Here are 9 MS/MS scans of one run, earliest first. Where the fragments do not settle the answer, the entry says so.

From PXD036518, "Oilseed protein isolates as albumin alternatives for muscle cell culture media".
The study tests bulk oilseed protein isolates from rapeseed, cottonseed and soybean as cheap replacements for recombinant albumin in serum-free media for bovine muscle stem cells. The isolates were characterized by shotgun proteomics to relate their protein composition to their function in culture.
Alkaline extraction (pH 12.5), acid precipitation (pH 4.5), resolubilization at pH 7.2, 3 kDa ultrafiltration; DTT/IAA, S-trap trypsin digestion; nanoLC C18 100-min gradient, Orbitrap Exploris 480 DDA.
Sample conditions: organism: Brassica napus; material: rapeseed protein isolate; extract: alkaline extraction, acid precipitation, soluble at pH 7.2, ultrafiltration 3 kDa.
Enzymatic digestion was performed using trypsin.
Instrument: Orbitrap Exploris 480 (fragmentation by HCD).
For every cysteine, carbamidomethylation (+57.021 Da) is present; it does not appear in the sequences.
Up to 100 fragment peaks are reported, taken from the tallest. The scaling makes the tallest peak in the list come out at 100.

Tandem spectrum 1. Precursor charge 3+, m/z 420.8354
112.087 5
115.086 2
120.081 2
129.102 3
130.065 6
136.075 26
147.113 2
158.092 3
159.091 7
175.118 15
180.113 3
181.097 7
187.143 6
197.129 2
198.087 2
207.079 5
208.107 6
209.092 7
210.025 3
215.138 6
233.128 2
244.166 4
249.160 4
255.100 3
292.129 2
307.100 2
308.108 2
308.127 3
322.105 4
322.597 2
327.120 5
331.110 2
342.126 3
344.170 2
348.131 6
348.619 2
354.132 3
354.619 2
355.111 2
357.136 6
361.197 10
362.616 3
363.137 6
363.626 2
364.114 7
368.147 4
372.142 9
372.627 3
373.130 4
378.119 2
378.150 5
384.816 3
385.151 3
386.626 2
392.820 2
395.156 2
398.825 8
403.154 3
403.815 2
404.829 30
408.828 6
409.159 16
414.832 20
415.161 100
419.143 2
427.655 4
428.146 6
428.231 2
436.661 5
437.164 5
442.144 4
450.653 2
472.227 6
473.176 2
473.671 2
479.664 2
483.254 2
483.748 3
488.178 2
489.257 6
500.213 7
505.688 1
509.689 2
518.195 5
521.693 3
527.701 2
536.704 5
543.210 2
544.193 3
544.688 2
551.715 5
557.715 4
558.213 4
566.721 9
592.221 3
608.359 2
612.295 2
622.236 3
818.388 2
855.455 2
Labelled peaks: 175.118 (y1 +R), 361.197 (y2 +W), 489.257 (y3 +Q), 372.142 (y5^2 +SE(ca)), 436.661 (y6^2 +E), 518.195 (y7^2 +Y), 566.721 (y8^2 +P), 378.150 (y8^3), 158.092 (y1-17), 344.170 (y2-17), 472.227 (y3-17), 363.137 (y5-18^2), 363.626 (y5-17^2), 427.655 (y6-18^2), 428.146 (y6-17^2), 557.715 (y8-18^2), 558.213 (y8-17^2), 208.107 (b2-18), 209.092 (b2-17), 500.213 (b4-18), 414.832 (precursor-18^3), 415.161 (precursor-17^3), 112.087 (imm R-17), 136.075 (imm Y), 159.091 (imm W), 437.164 (y6^2 13C)
Sequence: QPYESEQWR with a calcium ion in place of two protons (+37.947 Da) (unlocalised)
Assignment confidence: highly likely, 90%

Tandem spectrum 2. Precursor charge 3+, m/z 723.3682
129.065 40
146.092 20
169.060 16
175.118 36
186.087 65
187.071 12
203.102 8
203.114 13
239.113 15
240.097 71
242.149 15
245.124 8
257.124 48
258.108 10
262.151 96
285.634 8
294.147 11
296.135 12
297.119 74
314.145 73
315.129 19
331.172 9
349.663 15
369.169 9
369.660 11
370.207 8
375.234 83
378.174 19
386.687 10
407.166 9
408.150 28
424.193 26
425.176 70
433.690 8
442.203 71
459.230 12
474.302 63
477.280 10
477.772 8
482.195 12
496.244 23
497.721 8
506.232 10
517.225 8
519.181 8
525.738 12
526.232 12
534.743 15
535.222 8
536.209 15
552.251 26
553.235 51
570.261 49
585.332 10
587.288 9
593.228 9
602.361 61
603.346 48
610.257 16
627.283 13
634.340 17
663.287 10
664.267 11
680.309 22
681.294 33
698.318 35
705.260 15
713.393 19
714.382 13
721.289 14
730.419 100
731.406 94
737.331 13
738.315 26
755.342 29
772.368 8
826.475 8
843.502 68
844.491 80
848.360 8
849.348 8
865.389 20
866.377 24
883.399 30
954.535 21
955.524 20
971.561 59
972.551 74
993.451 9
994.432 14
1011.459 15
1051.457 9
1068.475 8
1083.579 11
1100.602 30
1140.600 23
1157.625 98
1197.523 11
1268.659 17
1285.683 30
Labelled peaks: 175.118 (y1 +R), 262.151 (y2 +S), 375.234 (y3 +I), 474.302 (y4 +V), 602.361 (y5 +Q), 730.419 (y6 +Q), 843.502 (y7 +L), 971.561 (y8 +Q), 1100.602 (y9 +Q(deam)), 1157.625 (y10 +G), 1285.683 (y11 +Q), 257.124 (b2 +QQ), 314.145 (b3 +G), 442.203 (b4 +Q), 570.261 (b5 +Q), 698.318 (b6 +Q), 755.342 (b7 +G), 883.399 (b8 +Q), 1011.459 (b9 +Q), 1068.475 (b10 +G), 1197.523 (b11 +Q(deam)), 245.124 (y2-17), 585.332 (y5-17), 713.393 (y6-17), 826.475 (y7-17), 954.535 (y8-17), 477.280 (y8-18^2), 477.772 (y8-17^2), 1083.579 (y9-17), 1140.600 (y10-17), 1268.659 (y11-17), 634.340 (y11-18^2), 239.113 (b2-18), 240.097 (b2-17), 296.135 (b3-18), 297.119 (b3-17), 424.193 (b4-18), 425.176 (b4-17), 552.251 (b5-18), 553.235 (b5-17), 680.309 (b6-18), 681.294 (b6-17), 737.331 (b7-18), 738.315 (b7-17), 865.389 (b8-18), 866.377 (b8-17), 993.451 (b9-18), 994.432 (b9-17), 1051.457 (b10-17), 186.087 (int(QG)), 187.071 (int(GQ(deam))), 242.149 (int(QL)), 258.108 (int(Q(deam)Q)), 315.129 (int(QGQ(deam))), 370.207 (int(QLQ))
Sequence: QQGQQQGQQGQ(deam)QLQQVISR
Assignment confidence: about even, 60%
Runners-up: QQGQQQGQQGQQ(deam)LQQVISR, less likely, 15%; QQGQQQGQQGQQLQQ(deam)VISR, less likely, 10%; QQGQQQGQQGQQLQ(deam)QVISR, less likely, 10%
The peaks do not settle the modification site.

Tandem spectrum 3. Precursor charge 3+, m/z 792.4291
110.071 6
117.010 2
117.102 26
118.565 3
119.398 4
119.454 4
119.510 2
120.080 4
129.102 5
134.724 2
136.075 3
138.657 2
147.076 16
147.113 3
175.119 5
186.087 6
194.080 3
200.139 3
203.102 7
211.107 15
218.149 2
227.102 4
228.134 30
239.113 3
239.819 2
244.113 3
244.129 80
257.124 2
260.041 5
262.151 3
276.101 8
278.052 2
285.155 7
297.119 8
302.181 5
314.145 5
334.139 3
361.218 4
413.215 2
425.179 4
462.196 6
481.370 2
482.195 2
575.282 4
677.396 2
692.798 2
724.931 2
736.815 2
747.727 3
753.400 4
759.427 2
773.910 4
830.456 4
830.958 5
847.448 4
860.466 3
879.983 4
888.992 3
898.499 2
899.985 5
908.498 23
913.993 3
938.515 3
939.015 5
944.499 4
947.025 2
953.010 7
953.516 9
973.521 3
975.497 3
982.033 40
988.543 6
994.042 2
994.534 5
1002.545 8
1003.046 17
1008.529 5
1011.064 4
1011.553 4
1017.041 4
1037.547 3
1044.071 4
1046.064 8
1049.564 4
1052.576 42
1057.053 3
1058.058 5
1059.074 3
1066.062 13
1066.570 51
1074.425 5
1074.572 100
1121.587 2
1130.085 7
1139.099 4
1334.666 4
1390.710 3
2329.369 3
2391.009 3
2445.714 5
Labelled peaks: 147.076 (y1 +Q), 244.129 (y2 +P), 1390.710 (y13), 773.910 (y14^2 +R), 830.456 (y15^2 +I), 879.983 (y16^2 +V), 908.498 (y17^2 +G), 982.033 (y18^2 +F), 1046.064 (y19^2 +Q), 1074.572 (y20^2 +G), 228.134 (b2 +VQ), 285.155 (b3 +G), 413.215 (b4 +Q), 724.931 (b13^2), 938.515 (b18^2), 1002.545 (b19^2 +Q), 1066.570 (b20^2 +Q), 227.102 (y2-17), 899.985 (y17-17^2), 973.521 (y18-17^2), 1037.547 (y19-17^2), 1066.062 (y20-17^2), 1130.085 (y21-17^2), 211.107 (b2-17), 994.042 (b19-17^2), 1058.058 (b20-17^2), 200.139 (a2), 186.087 (int(QG)), 257.124 (int(QQ)), 314.145 (int(QGQ)), 120.080 (imm F), 830.958 (y15^2 13C), 939.015 (b18^2 13C), 1003.046 (b19^2 13C)
Sequence: VQGQFGVIRPPLRQGQGGQQPQ
Assignment confidence: almost certain, 99%
Mods: none | Monoisotopic mass: 2374.2618 Da | Matched intensity: 61% | Bonds covered: 13 of 21 | Cleavage: one end was not made by the enzyme | Order not shown by the fragments: V1-Q2, P10-R13, Q14-G18

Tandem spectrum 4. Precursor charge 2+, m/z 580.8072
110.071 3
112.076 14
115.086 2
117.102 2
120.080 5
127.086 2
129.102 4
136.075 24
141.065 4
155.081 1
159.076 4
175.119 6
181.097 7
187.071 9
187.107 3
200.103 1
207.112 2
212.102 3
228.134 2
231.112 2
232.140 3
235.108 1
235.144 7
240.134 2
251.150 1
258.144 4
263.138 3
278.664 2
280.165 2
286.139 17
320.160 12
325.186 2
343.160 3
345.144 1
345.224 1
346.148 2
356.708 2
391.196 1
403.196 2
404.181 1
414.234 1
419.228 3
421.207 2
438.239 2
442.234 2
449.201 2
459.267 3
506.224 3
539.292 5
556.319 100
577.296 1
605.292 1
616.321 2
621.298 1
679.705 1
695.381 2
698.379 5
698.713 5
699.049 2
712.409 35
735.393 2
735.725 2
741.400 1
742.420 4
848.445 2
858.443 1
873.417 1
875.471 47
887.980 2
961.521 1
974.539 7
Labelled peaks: 175.119 (y1 +R), 232.140 (y2 +G), 345.224 (y3 +L), 459.267 (y4 +N), 556.319 (y5 +P), 278.664 (y5^2), 712.409 (y6 +K(fo)), 356.708 (y6^2), 875.471 (y7 +Y), 438.239 (y7^2), 974.539 (y8 +V), 187.071 (b2 +AD), 286.139 (b3 +V), 449.201 (b4 +Y), 605.292 (b5 +K(fo)), 539.292 (y5-17), 695.381 (y6-17), 858.443 (y7-17), 343.160 (b6-17^2), 159.076 (a2), 258.144 (a3), 421.207 (a4), 577.296 (a5), 212.102 (int(PN)), 228.134 (int(NL)), 235.144 (int(VY-28)), 263.138 (int(VY)), 320.160 (int(YK(fo))), 325.186 (int(PNL)), 419.228 (int(VYK(fo))), 136.075 (imm Y)
Sequence: ADVYK(fo)PNLGR
Assignment confidence: highly likely, 90%
Mods: formylation on K5 | Monoisotopic mass: 1159.5986 Da | Matched intensity: 75% | Bonds covered: 8 of 9 | Order not shown by the fragments: A1-D2

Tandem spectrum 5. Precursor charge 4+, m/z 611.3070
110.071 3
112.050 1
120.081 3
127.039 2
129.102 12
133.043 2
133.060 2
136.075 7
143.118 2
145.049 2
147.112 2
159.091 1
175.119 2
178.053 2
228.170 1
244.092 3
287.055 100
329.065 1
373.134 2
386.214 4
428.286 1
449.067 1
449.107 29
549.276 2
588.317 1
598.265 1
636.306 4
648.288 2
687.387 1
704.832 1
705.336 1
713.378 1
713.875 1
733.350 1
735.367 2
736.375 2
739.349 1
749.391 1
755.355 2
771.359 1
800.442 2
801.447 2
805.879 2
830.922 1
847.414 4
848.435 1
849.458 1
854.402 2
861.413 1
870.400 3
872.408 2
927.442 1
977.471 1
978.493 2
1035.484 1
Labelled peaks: none made
Sequence: no reliable match

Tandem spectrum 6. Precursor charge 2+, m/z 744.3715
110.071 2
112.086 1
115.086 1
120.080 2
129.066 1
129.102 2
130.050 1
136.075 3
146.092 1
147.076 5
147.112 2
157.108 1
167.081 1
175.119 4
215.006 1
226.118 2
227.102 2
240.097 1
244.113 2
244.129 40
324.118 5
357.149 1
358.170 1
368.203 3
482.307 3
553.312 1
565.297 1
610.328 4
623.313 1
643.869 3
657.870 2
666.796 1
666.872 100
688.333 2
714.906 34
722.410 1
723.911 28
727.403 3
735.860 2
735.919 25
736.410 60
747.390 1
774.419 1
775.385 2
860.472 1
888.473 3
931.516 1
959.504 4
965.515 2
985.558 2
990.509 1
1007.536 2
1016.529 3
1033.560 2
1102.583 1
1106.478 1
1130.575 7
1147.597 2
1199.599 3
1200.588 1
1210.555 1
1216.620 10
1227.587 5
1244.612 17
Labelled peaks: 147.076 (y1 +Q), 244.129 (y2 +P), 358.170 (y3 +N), 368.203 (b3 +NPR), 775.385 (b6 +PFY), 888.473 (b7 +L), 959.504 (b8 +A), 1016.529 (b9 +G), 1130.575 (b10 +N), 1244.612 (b11 +N), 129.066 (y1-18), 130.050 (y1-17), 226.118 (y2-18), 227.102 (y2-17), 1227.587 (b11-17), 747.390 (a6), 860.472 (a7), 931.516 (a8), 1102.583 (a10), 1216.620 (a11), 735.860 (precursor-17^2), 357.149 (int(AGNN)), 112.086 (imm R-17), 120.080 (imm F), 136.075 (imm Y)
Sequence: NPRPFYLAGNNPQ
Assignment confidence: almost certain, 99%
Mods: none | Monoisotopic mass: 1486.7317 Da | Matched intensity: 28% | Bonds covered: 8 of 12 | Cleavage: one end was not made by the enzyme | Order not shown by the fragments: N1-R3, P4-Y6

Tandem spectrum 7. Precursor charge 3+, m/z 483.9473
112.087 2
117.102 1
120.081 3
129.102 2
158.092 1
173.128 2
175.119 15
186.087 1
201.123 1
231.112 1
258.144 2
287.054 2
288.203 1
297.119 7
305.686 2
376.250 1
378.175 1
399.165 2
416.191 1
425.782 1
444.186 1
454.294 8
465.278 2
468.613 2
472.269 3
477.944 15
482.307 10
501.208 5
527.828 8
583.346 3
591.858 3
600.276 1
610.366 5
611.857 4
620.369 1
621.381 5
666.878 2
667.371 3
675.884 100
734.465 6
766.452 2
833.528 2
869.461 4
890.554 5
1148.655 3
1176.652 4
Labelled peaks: none made
Sequence: none found

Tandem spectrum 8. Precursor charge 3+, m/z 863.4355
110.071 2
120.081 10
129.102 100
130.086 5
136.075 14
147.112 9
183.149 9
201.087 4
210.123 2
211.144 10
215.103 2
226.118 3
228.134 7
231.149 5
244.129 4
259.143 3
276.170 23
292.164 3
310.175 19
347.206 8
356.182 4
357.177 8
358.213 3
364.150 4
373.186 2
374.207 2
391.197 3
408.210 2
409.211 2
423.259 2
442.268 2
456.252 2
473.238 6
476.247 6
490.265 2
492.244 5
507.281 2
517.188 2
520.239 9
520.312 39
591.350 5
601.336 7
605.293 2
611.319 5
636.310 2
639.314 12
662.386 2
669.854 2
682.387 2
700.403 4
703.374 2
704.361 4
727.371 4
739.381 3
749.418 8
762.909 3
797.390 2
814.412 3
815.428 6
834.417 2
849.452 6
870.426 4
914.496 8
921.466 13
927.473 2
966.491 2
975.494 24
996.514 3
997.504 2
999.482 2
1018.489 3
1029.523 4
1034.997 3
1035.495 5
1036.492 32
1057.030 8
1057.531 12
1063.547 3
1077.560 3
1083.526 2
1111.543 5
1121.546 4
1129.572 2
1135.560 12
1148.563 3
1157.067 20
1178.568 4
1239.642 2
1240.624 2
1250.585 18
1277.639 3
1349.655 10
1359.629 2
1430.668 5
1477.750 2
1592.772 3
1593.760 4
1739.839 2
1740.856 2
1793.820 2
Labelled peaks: 147.112 (y1 +K), 310.175 (y2 +Y), 423.259 (y3 +I), 520.312 (y4 +P), 591.350 (y5 +A), 662.386 (y6 +A), 749.418 (y7 +S), 921.466 (y9 +GD), 1036.492 (y10 +N(deam)), 1135.560 (y11 +V), 1250.585 (y12 +D), 1349.655 (y13 +V), 1477.750 (y14 +K), 739.381 (y14^2), 1592.772 (y15 +D), 1739.839 (y16 +F), 870.426 (y16^2), 975.494 (y18^2 +PI), 1057.030 (y19^2 +Y), 1121.546 (y20^2 +E), 1157.067 (y21^2 +A), 814.412 (y22^3 +K), 276.170 (b2 +FK), 347.206 (b3 +A), 476.247 (b4 +E), 639.314 (b5 +Y), 849.452 (b7 +PI), 996.514 (b8 +F), 1111.543 (b9 +D), 1239.642 (b10 +K), 669.854 (b11^2 +V), 727.371 (b12^2 +D), 834.417 (b14^2 +VN(deam)), 999.482 (b18^2), 1034.997 (b19^2 +A), 1083.526 (b20^2 +P), 129.102 (y1-18), 130.086 (y1-17), 292.164 (y2-18), 1018.489 (y10-18), 966.491 (y18-18^2), 1148.563 (y21-17^2), 259.143 (b2-17), 611.319 (b10-18^2), 183.149 (int(PI-28)), 201.087 (int(AE)), 211.144 (int(PI)), 215.103 (int(VD)), 244.129 (int(DK)), 358.213 (int(PIF)), 364.150 (int(AEY)), 374.207 (int(YPI)), 391.197 (int(FDK)), 442.268 (int(KVDV)), 473.238 (int(PIFD)), 490.265 (int(FDKV)), 492.244 (int(KAEY)), 601.336 (int(PIFDK)), 700.403 (int(PIFDKV)), 120.081 (imm F), 136.075 (imm Y), 1035.495 (b19^2 13C), 1057.531 (y19^2 13C), 1740.856 (y16 13C)
Sequence: FKAEYPIFDKVDVN(deam)GDSAAPIYK
Assignment confidence: almost certain, 99%
Mods: deamidation on N14 | Monoisotopic mass: 2587.2846 Da | Matched intensity: 82% | Bonds covered: 20 of 22 | Order not shown by the fragments: P6-I7, G15-D16

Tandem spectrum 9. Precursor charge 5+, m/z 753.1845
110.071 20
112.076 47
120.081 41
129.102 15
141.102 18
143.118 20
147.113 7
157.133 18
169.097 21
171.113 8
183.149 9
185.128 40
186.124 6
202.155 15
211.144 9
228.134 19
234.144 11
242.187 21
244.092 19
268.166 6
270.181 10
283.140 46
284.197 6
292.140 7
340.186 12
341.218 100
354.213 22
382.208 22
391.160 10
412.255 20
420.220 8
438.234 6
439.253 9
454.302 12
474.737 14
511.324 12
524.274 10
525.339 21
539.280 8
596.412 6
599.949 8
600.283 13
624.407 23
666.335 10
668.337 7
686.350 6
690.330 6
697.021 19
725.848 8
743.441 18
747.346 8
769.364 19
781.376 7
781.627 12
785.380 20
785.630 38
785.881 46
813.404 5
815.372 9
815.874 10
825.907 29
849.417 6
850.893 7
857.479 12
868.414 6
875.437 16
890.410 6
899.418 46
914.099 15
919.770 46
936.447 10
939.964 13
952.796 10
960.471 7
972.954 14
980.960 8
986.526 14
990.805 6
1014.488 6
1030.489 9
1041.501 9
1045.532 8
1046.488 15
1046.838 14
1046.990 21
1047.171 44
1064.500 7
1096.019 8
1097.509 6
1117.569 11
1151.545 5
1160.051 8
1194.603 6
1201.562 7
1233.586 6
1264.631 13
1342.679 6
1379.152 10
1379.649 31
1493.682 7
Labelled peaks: 147.113 (y1 +K), 234.144 (y2 +S), 438.234 (y4 +GF), 539.280 (y5 +T), 686.350 (y6 +F), 849.417 (y7 +Y), 936.447 (y8 +S), 1064.500 (y9 +Q), 1201.562 (y10 +H), 815.372 (y14^2), 850.893 (y15^2 +A), 899.418 (y16^2 +P), 599.949 (y16^3), 972.954 (y17^2 +F), 1046.488 (y18^2 +F), 1096.019 (y19^2 +V), 1160.051 (y20^2 +Q), 1233.586 (y21^2 +F), 868.414 (y22^3 +H), 1379.152 (y24^2 +PG), 919.770 (y24^3), 952.796 (y25^3 +V), 990.805 (y26^3 +N), 1014.488 (y27^3 +A), 1046.838 (y28^3 +P), 185.128 (b2 +LA), 341.218 (b3 +K(fo)), 171.113 (b3^2), 454.302 (b4 +I), 525.339 (b5 +A), 624.407 (b6 +V), 129.102 (y1-18), 420.220 (y4-18), 668.337 (y6-18), 890.410 (y16-18^2), 1151.545 (y20-17^2), 157.133 (a2), 596.412 (a6), 268.166 (int(AVP)), 283.140 (int(PAN)), 284.197 (int(IAV)), 292.140 (int(PGH)), 382.208 (int(VPAN)), 412.255 (int(AK(fo)IA)), 666.335 (int(PGHFQV)), 110.071 (imm H), 120.081 (imm F), 600.283 (y16^3 13C), 815.874 (y14^2 13C), 1046.990 (y18^2 13C), 1047.171 (y28^3 13C), 1379.649 (y24^2 13C)
Sequence: LAK(fo)IAVPANVPGHFQVFFPAHSGFHQSYFTGFSK
Assignment confidence: highly likely, 90%
Mods: formylation on K3 | Monoisotopic mass: 3760.8943 Da | Matched intensity: 55% | Bonds covered: 27 of 33 | Protein: (rape) hypothetical protein (BnaA01g24560D, A0A078H9R3) | Order not shown by the fragments: L1-A2, P11-G12, H21-F24, G31-F32